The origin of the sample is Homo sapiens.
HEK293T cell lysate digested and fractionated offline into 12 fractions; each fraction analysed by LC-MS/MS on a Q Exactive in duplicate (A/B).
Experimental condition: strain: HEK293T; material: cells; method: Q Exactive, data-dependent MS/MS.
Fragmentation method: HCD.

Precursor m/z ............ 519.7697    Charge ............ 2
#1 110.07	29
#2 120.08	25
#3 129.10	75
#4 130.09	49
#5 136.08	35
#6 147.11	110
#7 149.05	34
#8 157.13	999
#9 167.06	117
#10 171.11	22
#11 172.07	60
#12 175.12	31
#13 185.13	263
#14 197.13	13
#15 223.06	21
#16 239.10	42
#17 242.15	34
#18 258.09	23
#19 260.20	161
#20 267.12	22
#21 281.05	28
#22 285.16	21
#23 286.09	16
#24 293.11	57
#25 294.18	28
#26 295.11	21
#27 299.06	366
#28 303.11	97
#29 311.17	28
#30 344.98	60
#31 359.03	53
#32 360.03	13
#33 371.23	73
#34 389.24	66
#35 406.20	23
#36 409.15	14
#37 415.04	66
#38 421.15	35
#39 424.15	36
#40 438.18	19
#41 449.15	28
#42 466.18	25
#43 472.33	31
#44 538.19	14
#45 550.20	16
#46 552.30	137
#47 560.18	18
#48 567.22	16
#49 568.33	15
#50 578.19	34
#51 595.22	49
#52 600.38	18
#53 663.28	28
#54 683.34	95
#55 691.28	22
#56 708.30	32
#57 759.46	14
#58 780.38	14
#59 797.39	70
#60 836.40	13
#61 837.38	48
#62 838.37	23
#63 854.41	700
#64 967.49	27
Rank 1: ALGNMYELK
Reliability: 0.99
Formula: C46H75N11O14S
Matched intensity: 70%
Protein's organism: Homo sapiens
Labelled peaks: y_1-H2O (129.10); y_1-NH3 (130.09); imm(Y) (136.08); y_1 (147.11); a_2 (157.13); internal LG (171.11); internal GN (172.07); b_2 (185.13); b_3 (242.15); y_2 (260.20); internal MY-CO (267.12); internal LGN (285.16); internal YE (293.11); internal MY (295.11); internal GNM (303.11); y_3-H2O (371.23); y_3 (389.24); internal YEL (406.20); internal NMY (409.15); internal MYE (424.15); internal GNMY (466.18); y_4 (552.30); y_5 (683.34); y_6 (797.39); y_7-H2O (836.40); y_7-NH3 (837.38); y_7 (854.41); y_8 (967.49)